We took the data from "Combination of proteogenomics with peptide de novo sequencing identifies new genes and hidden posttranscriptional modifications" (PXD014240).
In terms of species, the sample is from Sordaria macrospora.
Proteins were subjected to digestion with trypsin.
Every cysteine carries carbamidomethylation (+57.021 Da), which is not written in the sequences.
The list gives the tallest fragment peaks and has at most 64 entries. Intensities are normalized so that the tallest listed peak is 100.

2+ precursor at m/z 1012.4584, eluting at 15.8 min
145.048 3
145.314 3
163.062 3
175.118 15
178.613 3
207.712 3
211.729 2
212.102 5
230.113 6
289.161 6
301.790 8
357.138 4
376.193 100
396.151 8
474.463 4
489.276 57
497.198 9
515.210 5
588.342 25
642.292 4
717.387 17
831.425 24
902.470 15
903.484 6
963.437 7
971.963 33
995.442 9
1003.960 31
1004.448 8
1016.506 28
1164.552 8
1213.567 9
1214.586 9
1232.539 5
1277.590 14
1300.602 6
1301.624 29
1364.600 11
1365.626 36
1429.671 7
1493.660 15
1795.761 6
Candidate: QTGSGTQSNM[Oxidation]NANEVISNR [confident, 99%]
PTMs: oxidation on M10
Error: -0.1 ppm
Share of listed intensity explained: 53%
Backbone bonds with an ion: 11 of 18
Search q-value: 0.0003
Protein match: fumarate hydratase (SMACR_05224, A0A8S8ZTA8)
Taxon: Sordaria macrospora
Termini: one end was not made by the enzyme
Peak labels: y1 = 175.118, y2 = 289.161, y3 = 376.193, y4 = 489.276, y5 = 588.342, y6 = 717.387, y7 = 831.425, y8 = 902.470, y9 = 1016.506, y11 = 1277.590, b2 = 230.113, b2-H2O = 212.102, b4-NH3 = 357.138, b6-NH3 = 515.210